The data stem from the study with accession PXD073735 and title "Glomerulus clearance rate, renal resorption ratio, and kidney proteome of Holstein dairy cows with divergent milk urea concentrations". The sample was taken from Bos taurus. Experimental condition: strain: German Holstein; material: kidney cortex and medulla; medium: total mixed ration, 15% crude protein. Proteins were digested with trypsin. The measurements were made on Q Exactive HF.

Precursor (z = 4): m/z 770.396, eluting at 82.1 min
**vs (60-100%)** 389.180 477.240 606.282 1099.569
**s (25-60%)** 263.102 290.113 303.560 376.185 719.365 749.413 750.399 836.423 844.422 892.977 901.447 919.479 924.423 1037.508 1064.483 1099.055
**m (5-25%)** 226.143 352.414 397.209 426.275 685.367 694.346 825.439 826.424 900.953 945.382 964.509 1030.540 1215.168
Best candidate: DSVPQEHFLPSLSHLLPALDYLEGSSAR (prob. 0.60)
Peak annotations: y6 (606.282), y5 (477.240), b20^2 (1099.055), y7 (719.365), b15^2 (844.422), internal-PALD (397.209)